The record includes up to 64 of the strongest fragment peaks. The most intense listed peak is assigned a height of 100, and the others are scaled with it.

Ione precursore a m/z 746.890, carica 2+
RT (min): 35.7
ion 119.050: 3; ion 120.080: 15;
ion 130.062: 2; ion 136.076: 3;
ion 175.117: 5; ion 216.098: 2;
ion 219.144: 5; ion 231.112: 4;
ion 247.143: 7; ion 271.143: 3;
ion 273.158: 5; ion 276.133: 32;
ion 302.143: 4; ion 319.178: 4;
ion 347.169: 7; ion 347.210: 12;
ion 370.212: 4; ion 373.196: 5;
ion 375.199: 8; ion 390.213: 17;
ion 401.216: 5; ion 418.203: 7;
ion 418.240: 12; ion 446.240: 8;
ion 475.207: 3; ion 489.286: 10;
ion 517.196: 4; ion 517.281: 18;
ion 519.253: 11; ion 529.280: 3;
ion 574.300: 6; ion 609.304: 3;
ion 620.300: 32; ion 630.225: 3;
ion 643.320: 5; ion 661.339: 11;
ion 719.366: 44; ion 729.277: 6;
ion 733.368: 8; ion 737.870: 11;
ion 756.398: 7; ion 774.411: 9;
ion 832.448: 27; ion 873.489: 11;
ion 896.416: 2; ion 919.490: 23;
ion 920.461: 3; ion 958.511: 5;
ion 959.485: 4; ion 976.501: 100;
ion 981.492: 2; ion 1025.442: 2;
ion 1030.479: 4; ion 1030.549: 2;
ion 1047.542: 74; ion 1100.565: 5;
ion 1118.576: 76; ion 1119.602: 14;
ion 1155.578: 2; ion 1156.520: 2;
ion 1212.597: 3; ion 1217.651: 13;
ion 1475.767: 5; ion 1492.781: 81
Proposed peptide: GAFVAAGSLVTENTR
ID confidence: confident, 99%
Elemental formula: C64H105N19O22; Intensity explained: 81%; Bonds covered: 11 of 14; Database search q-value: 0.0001; Residues the ladder does not order: G1-F3, N13-T14
Matched peaks: 175.117 y1; 390.213 y3; 519.253 y4; 620.300 y5; 719.366 y6; 832.448 y7; 919.490 y8; 976.501 y9; 1047.542 y10; 1118.576 y11; 1217.651 y12; 276.133 b3; 375.199 b4; 446.240 b5; 517.281 b6; 574.300 b7; 661.339 b8; 774.411 b9; 873.489 b10; 958.511 y9-H2O; 959.485 y9-NH3; 1100.565 y11-H2O; 643.320 b8-H2O; 756.398 b9-H2O; 347.210 a4; 489.286 a6; 1492.781 parent; 216.098 int(NT); 247.143 int(FV); 120.080 F immonium

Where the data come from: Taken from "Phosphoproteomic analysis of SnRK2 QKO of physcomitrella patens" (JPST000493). Conditions of this sample: organism: Physcomitrella patens. Protease used: trypsin. Acquired on TripleTOF 5600.